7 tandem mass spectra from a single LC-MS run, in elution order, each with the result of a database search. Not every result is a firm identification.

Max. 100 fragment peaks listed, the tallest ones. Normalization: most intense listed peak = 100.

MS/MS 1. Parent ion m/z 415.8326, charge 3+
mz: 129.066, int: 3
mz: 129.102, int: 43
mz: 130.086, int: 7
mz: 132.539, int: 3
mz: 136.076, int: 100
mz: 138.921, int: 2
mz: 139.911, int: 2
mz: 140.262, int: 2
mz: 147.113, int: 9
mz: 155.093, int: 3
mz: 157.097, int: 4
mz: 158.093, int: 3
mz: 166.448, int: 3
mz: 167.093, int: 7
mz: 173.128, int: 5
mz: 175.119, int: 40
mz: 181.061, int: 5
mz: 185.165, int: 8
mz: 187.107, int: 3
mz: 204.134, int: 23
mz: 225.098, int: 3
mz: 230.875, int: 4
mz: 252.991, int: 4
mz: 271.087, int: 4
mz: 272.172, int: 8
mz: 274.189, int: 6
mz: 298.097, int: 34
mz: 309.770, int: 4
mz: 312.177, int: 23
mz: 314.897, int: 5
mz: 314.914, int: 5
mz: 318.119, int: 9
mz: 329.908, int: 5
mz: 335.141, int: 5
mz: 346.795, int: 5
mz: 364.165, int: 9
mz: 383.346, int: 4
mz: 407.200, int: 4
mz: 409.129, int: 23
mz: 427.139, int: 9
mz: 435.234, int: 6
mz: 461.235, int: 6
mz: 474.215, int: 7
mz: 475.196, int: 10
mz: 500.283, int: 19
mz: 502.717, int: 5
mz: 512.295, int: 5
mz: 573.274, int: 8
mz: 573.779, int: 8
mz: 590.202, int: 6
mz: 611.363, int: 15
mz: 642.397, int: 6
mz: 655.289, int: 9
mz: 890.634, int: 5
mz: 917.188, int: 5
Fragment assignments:
- 147.113: y1 +K
- 204.134: y2 +G
- 364.165: y3 +C[+57.0215]
- 655.289: y5 +YQ
- 298.097: b2 +HC[+57.0215]
- 427.139: b3 +E
- 590.202: b4 +Y
- 129.102: y1-18
- 130.086: y1-17
- 187.107: y2-17
- 474.215: y4-18
- 475.196: y4-17
- 409.129: b3-18
- 136.076: Y immonium
ID: HC[+57.0215]EYYQC[+57.0215]GK picked at isotope +1
Probability: 99%
Modified residues: carbamidomethylation on C2 and carbamidomethylation on C7

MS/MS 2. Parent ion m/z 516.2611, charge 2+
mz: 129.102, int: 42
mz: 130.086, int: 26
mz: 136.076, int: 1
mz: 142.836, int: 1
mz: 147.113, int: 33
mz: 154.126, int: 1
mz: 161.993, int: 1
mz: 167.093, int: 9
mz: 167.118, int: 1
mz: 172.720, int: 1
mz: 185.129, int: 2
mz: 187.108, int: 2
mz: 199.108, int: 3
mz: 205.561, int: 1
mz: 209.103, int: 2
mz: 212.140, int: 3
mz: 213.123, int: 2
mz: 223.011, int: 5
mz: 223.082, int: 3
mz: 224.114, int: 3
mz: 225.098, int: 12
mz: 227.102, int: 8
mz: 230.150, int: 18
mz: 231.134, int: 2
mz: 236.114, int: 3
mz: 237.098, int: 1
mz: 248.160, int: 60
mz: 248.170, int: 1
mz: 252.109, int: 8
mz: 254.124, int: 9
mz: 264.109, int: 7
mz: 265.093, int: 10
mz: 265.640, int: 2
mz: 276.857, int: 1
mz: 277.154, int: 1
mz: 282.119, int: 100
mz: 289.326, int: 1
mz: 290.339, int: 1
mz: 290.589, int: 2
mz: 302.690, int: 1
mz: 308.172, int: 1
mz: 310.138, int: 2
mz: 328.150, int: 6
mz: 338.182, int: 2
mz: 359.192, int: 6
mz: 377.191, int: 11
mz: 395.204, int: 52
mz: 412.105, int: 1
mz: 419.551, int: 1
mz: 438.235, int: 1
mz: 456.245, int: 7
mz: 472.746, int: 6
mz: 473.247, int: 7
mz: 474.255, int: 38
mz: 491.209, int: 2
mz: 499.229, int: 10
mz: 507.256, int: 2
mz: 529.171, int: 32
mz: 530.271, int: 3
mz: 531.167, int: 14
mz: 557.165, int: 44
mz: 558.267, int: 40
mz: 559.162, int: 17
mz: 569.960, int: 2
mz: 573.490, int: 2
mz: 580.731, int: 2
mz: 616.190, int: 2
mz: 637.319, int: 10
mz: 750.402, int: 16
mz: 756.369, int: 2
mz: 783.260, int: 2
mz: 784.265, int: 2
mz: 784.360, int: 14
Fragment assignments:
- 147.113: y1 +K
- 248.160: y2 +T
- 474.255: y4 +PE
- 637.319: y5 +Y
- 750.402: y6 +L
- 472.746: y7^2 +H[+57.0215]
- 282.119: b2 +SH[+57.0215]
- 395.204: b3 +L
- 558.267: b4 +Y
- 784.360: b6 +PE
- 129.102: y1-18
- 130.086: y1-17
- 230.150: y2-18
- 231.134: y2-17
- 359.192: y3-18
- 456.245: y4-18
- 264.109: b2-18
- 377.191: b3-18
- 254.124: a2
- 530.271: a4
- 756.369: a6
- 507.256: precursor-18^2
- 199.108: int(PE-28)
- 227.102: int(PE)
- 277.154: int(LY)
- 308.172: int(H[+57.0215]L)
- 310.138: int(PET-18)
- 328.150: int(PET)
- 136.076: Y immonium
- 473.247: y7^2 M+1
ID: SH[+57.0215]LYPETK
Probability: 50%
Not ruled out: [+57.0215]-SHLYPETK, 20%; anything else, 30%

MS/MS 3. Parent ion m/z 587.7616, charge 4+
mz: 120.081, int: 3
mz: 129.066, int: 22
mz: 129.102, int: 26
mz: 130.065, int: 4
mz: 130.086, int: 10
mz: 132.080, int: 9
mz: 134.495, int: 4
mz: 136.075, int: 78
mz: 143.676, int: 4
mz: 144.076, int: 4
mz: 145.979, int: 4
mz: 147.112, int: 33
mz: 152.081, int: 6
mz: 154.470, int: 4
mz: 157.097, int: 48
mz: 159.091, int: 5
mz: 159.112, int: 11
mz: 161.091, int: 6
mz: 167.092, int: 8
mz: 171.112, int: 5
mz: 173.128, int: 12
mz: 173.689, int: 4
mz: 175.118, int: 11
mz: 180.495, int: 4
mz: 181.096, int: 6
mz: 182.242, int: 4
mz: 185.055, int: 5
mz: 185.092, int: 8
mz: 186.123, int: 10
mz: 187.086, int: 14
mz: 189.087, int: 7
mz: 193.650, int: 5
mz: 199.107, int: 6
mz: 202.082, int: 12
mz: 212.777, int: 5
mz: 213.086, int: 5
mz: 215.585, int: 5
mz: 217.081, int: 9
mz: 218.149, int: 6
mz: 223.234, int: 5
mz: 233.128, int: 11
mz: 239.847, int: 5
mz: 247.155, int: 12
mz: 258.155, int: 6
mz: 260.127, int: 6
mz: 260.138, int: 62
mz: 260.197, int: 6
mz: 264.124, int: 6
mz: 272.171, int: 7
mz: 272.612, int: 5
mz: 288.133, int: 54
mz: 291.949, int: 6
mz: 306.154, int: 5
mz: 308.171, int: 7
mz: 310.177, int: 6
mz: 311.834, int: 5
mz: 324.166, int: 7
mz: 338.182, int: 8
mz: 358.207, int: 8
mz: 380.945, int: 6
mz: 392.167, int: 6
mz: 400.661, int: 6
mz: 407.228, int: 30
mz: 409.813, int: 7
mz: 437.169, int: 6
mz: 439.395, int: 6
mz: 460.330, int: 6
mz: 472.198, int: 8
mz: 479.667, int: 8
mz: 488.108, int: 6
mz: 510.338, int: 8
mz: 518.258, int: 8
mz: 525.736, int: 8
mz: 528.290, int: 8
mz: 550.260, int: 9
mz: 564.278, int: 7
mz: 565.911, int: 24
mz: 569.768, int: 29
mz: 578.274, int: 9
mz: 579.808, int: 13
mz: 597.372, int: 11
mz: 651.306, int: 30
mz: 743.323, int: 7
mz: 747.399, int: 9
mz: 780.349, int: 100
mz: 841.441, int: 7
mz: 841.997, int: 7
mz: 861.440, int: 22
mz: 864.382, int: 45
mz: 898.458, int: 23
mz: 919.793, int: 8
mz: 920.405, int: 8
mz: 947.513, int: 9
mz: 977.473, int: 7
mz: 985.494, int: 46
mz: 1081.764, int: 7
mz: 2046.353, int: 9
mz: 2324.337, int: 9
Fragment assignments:
- 147.112: y1 +K
- 260.197: y2 +L
- 510.338: y4 +HL
- 597.372: y5 +S
- 841.441: y7 +ED
- 898.458: y8 +G
- 985.494: y9 +S
- 185.092: b2 +SP
- 129.102: y1-18
- 130.086: y1-17
- 157.097: a2
ID: SPTSEETHSSM[+15.9949]TASGEDSHLLK picked at isotope +1
Probability: 90%
Modified residues: oxidation on M11

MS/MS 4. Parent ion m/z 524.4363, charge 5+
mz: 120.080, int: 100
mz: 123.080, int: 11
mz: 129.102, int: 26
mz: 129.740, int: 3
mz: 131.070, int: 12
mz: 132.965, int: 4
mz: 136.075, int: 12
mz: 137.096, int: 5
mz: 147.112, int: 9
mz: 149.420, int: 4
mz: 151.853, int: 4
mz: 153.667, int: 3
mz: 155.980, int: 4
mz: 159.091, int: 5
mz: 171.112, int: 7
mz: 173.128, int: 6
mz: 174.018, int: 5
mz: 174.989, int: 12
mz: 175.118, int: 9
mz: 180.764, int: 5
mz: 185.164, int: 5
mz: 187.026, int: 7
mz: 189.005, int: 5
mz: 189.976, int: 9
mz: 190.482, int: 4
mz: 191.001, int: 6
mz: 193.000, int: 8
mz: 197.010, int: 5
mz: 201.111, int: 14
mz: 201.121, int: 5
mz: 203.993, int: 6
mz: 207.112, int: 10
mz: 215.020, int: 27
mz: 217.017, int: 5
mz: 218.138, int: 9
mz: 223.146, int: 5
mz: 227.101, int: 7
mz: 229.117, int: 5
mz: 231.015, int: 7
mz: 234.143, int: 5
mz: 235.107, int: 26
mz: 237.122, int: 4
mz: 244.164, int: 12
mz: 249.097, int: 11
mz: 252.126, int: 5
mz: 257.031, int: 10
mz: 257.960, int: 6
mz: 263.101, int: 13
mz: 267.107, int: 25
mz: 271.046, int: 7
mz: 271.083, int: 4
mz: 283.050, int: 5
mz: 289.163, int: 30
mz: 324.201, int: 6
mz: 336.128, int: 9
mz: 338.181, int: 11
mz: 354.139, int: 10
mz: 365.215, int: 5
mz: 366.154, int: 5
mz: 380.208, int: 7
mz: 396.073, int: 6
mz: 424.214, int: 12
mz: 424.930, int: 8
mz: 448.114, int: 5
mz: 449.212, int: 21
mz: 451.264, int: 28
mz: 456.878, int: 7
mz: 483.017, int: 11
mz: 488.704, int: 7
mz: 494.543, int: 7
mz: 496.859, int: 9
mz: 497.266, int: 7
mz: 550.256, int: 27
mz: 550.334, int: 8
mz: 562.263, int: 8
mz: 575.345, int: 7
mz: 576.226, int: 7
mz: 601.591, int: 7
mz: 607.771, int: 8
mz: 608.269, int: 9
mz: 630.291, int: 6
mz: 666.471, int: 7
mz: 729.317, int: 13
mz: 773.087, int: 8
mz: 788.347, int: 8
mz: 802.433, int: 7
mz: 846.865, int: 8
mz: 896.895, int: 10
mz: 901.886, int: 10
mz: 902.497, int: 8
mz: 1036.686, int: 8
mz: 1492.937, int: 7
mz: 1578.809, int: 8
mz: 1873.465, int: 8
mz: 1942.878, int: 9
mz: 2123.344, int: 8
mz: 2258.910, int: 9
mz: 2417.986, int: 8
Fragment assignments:
- 175.118: y1 +R
- 338.181: y2 +Y
- 451.264: y3 +I
- 550.334: y4 +V
- 424.214: y6^2 +C[+57.0215]H
- 550.256: y8^2 +HD
- 607.771: y9^2 +D
- 788.347: y12^2 +FDV
- 267.107: b2 +EH
- 354.139: b3 +S
- 729.317: b6 +LFD
- 249.097: b2-18
- 336.128: b3-18
- 449.212: b4-18
- 576.226: int(PTDFD)
- 120.080: F immonium
- 136.075: Y immonium
- 608.269: y9^2 M+1
ID: EHSLFDPTDFDVDHDC[+57.0215]HVIYR picked at isotope +1
Probability: 99%
Modified residues: carbamidomethylation on C16

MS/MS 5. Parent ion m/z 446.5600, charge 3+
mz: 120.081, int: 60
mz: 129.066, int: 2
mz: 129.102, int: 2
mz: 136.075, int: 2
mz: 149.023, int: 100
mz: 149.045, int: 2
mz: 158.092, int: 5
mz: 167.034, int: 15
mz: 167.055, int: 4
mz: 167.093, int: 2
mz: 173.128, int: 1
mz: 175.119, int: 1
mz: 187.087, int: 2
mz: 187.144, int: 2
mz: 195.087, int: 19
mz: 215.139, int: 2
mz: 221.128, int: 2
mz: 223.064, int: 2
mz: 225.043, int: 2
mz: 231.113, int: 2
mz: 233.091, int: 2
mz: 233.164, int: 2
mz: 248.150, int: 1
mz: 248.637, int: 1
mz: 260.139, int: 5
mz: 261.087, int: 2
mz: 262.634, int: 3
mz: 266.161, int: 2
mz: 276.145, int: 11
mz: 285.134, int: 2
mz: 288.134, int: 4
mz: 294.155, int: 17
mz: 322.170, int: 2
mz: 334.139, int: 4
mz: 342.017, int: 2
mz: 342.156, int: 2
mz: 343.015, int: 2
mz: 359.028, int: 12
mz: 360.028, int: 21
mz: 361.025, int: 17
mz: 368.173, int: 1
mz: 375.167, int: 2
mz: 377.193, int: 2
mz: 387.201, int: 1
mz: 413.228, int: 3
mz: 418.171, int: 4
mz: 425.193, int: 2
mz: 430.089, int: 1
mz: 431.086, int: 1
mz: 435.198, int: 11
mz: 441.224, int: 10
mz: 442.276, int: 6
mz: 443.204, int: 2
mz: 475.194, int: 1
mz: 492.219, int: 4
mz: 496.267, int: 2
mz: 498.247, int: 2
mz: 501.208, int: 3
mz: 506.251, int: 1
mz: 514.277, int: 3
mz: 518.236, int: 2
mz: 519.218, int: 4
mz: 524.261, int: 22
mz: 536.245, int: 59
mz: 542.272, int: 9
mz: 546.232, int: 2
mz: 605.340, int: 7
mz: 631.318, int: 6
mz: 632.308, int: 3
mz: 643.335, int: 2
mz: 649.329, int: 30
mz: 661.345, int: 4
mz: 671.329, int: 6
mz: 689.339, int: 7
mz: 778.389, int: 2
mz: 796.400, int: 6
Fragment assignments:
- 175.119: y1 +R
- 435.198: y3 +D[-18.0106]Y
- 536.245: y4 +T
- 649.329: y5 +L
- 796.400: y6 +F
- 195.087: b2 +HG
- 294.155: b3 +V
- 441.224: b4 +F
- 542.272: b5 +T
- 689.339: b6 +F
- 158.092: y1-17
- 418.171: y3-17
- 518.236: y4-18
- 519.218: y4-17
- 631.318: y5-18
- 632.308: y5-17
- 778.389: y6-18
- 276.145: b3-18
- 524.261: b5-18
- 262.634: b5-18^2
- 671.329: b6-18
- 167.093: a2
- 266.161: a3
- 413.228: a4
- 514.277: a5
- 661.345: a6
- 187.144: int(LT-28)
- 215.139: int(LT)
- 233.091: int(D[-18.0106]Y-28)
- 261.087: int(D[-18.0106]Y)
- 120.081: F immonium
- 136.075: Y immonium
ID: HGVFTFLTD[-18.0106]YR
Probability: 90%
Modified residues: dehydration on D9

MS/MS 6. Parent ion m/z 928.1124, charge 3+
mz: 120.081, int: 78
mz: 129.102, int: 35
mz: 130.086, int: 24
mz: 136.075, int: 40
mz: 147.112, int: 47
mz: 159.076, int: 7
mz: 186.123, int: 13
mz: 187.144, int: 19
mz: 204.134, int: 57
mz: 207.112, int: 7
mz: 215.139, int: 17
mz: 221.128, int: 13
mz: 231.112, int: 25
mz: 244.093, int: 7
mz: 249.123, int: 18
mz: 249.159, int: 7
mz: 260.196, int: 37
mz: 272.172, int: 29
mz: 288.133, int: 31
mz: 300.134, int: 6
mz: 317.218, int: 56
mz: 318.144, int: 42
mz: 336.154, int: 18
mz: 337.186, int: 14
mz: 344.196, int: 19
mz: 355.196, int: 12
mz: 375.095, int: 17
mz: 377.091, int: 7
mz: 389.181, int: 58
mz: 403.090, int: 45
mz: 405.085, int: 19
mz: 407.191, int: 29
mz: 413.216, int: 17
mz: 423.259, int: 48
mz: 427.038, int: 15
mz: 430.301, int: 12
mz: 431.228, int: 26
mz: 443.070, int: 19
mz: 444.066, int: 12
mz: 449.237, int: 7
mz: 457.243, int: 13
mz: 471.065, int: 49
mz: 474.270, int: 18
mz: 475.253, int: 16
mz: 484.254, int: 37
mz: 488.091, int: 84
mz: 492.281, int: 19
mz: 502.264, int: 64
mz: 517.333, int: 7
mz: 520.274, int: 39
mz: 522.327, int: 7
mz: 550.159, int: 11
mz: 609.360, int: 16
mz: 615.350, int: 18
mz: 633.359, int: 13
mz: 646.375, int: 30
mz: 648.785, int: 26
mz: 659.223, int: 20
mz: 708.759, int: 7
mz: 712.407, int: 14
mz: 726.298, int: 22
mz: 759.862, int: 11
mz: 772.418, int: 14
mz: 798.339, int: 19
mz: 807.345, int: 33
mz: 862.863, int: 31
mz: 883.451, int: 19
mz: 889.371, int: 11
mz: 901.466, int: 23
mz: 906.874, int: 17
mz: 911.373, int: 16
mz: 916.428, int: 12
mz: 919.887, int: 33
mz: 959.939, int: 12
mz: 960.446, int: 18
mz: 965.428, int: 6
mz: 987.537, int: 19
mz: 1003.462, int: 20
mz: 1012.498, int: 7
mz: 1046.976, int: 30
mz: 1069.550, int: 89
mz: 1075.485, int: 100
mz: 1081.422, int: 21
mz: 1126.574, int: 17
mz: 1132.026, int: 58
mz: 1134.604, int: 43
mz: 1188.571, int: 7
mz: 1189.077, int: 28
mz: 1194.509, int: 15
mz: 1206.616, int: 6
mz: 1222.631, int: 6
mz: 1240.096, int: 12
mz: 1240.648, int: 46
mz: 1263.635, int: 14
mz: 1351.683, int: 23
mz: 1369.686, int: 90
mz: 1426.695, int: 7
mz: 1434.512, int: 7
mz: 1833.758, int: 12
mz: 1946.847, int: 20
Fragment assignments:
- 147.112: y1 +K
- 204.134: y2 +G
- 317.218: y3 +L
- 430.301: y4 +L
- 517.333: y5 +S
- 646.375: y6 +E
- 1069.550: y10
- 1263.635: y11 +H[+57.0215]
- 1426.695: y12 +Y
- 916.428: y15^2 +FEE
- 959.939: y16^2 +S
- 1003.462: y17^2 +S
- 1046.976: y18^2 +S
- 1075.485: y19^2 +G
- 1132.026: y20^2 +I
- 1188.571: y21^2 +L
- 159.076: b2 +AS
- 407.191: b4 +FT
- 520.274: b5 +L
- 633.359: b6 +I
- 129.102: y1-18
- 130.086: y1-17
- 186.123: y2-18
- 288.133: b3-18
- 389.181: b4-18
- 502.264: b5-18
- 615.350: b6-18
- 492.281: a5
- 318.144: int(SFT-18)
- 336.154: int(SFT)
- 449.237: int(SFTL)
- 120.081: F immonium
- 136.075: Y immonium
- 960.446: y16^2 M+1
ID: ASFTLIGSSSFEEYH[+57.0215]PPNDESLLGK
Probability: 60%
Not ruled out: ASFTLIGSSSFEEYHPPND[+57.0215]ESLLGK, 5%; anything else, 35%

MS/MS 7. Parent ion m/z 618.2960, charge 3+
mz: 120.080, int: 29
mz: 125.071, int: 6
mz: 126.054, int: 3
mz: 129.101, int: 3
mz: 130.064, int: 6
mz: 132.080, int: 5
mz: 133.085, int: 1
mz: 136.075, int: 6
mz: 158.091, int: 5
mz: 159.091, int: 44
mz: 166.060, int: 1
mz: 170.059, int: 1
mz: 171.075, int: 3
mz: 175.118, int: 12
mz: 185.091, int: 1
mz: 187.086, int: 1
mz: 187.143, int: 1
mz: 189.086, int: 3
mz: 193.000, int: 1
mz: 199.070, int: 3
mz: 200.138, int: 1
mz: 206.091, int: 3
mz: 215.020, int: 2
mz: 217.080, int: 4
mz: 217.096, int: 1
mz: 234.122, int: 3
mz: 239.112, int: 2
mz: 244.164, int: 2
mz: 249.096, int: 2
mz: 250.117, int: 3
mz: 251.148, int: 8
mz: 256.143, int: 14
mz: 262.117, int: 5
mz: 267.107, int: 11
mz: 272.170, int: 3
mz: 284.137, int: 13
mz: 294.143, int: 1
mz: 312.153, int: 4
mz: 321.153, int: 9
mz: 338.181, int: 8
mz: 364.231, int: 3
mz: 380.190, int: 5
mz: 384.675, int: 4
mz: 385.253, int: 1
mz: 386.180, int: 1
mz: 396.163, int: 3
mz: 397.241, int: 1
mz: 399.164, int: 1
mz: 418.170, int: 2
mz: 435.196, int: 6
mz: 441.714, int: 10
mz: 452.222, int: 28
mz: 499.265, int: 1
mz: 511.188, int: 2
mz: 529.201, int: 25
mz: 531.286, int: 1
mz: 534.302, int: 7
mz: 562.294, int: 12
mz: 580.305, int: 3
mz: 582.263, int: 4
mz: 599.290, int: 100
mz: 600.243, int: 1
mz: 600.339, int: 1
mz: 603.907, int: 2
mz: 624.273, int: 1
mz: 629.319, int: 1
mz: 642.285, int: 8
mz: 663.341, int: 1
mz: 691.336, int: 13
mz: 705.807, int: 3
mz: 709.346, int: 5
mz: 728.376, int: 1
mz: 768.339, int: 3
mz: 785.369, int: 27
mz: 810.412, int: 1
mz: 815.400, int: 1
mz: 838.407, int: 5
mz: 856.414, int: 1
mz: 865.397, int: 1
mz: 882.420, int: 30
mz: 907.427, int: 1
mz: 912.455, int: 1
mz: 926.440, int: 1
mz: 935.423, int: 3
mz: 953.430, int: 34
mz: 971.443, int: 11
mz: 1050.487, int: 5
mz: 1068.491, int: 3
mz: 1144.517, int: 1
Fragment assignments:
- 175.118: y1 +R
- 338.181: y2 +Y
- 452.222: y3 +N
- 599.290: y4 +F
- 785.369: y5 +W
- 882.420: y6 +P
- 441.714: y6^2
- 1144.517: y8 +FD
- 705.807: y10^2 +HE
- 217.080: b2 +ES
- 580.305: b5 +IIH
- 709.346: b6 +E
- 856.414: b7 +F
- 971.443: b8 +D
- 1068.491: b9 +P
- 158.091: y1-17
- 321.153: y2-17
- 435.196: y3-17
- 582.263: y4-17
- 768.339: y5-17
- 384.675: y5-17^2
- 865.397: y6-17
- 199.070: b2-18
- 312.153: b3-18
- 562.294: b5-18
- 691.336: b6-18
- 838.407: b7-18
- 953.430: b8-18
- 1050.487: b9-18
- 189.086: a2
- 234.122: int(FN-28)
- 239.112: int(HE-28)
- 249.096: int(HE-18)
- 251.148: int(IH)
- 256.143: int(PW-28)
- 262.117: int(FN)
- 267.107: int(HE)
- 284.137: int(PW)
- 364.231: int(IIH)
- 380.190: int(IHE)
- 399.164: int(DPW)
- 529.201: int(HEFD)
- 120.080: F immonium
- 136.075: Y immonium
- 159.091: W immonium
ID: ESIIHEFDPWFNYR
Probability: 99%
Modified residues: none

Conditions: The sample comes from Saccharomyces cerevisiae. The study compares the two isoforms of the yeast oligosaccharyltransferase complex, containing either Ost3p or Ost6p, purified from engineered strains that express only one isoform. Mass spectrometry of the purified complexes measured glycosylation site occupancy (after EndoH treatment) and site-specific glycan profiles on the complex glycoproteins Stt3p, Wbp1p and Ost1p. Kinetic assays with synthetic peptides and lipid-linked oligosaccharides were done separately by UPLC. The sample: strain: BY4742 derivative; material: purified oligosaccharyltransferase complex; genotype: OST3 complex only (ost6 deletion, OST3 overexpression, OST4-1D4 tag); extract: tryptic peptides, EndoH deglycosylated. The protein sample was treated with trypsin for digestion. Spectra were recorded on Q Exactive using HCD fragmentation.